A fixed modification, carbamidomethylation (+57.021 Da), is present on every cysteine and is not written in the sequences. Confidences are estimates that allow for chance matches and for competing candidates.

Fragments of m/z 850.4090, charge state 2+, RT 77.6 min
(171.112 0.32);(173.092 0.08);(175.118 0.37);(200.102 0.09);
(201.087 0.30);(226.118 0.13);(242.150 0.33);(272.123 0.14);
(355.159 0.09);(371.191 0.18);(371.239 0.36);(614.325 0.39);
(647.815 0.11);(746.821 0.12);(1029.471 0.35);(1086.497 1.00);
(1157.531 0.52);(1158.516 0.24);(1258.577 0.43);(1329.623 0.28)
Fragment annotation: {"y1 +R": 175.118, "y3 +PV": 371.239, "y9": 1029.471, "y11 +AG": 1157.531, "y12 +T": 1258.577, "y13 +A": 1329.623, "b2 +AV": 171.112, "b3 +A": 242.150, "b4 +E": 371.191, "internal AT": 173.092, "internal AE": 201.087, "internal AEA": 272.123}
Suggested sequence: AVAEATAGGGWDNEPVR
Assignment confidence: 99%
Close rivals: n/a
Mods: none
Elemental formula: C72H110N22O26
Calculated monoisotopic mass: 1698.7962 Da
Error: +4.3 ppm
Share of listed intensity explained: 63%
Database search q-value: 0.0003
Precursor neutral mass: 1698.803 Da
Order not fixed by the main ion series: A1-V2, A7-G8, G9-E14, P15-V16

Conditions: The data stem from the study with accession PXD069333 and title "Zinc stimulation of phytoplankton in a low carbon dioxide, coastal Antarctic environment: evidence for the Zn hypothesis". Enzymatic digestion was performed using trypsin. Note that the instrument was Orbitrap Fusion.